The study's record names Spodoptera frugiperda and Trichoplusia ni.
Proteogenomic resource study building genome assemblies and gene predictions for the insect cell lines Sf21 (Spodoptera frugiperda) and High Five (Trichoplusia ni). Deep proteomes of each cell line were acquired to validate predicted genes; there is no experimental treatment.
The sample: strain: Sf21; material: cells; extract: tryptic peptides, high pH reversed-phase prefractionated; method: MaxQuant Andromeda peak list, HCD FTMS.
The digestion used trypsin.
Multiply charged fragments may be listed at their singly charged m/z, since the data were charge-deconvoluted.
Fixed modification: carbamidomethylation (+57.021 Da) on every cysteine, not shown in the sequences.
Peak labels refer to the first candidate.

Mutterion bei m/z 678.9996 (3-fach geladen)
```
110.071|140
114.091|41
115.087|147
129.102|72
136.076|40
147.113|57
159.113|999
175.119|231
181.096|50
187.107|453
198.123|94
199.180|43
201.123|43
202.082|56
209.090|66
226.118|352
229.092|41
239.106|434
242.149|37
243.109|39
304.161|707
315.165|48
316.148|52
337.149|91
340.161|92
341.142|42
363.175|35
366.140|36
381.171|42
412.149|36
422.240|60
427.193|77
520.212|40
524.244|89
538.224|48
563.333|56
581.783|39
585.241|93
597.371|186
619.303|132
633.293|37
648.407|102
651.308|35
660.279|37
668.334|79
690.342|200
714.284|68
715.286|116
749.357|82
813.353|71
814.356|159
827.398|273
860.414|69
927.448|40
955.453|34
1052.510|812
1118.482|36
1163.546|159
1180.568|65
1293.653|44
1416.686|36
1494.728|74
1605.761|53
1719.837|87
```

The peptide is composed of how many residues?
18 residues in total.

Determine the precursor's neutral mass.
2033.977 Da [(m/z − 1.00728) × 3].

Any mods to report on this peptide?
No, none.

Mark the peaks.
ion	m/z
y1	175.119
y2	304.161
y5	619.303
y6	690.342
y7	827.398
y8	955.453
y9	1052.510
y10	1180.568
y11	1293.653
y13	1494.728
y15	1719.837
b2	187.107
b3	316.148
b13	1416.686
y10-NH3	1163.546
y10-H2O++	581.783
y14-NH3	1605.761
a2	159.113
internal PQ-CO	198.123
internal SL	201.123
internal NS	202.082
internal PQ	226.118
internal LQ	242.149
internal QN	243.109
internal NSL	315.165
internal PQN	340.161
internal PQH	363.175
internal PQNS	427.193
internal PQNSLQ	668.334
Imm-H	110.071

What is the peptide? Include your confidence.
SVEPQNSLQPQHASLDER (very high)

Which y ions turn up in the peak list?
y1, y2, y5, y6, y7, y8, y9, y10, y11, y13 and y15.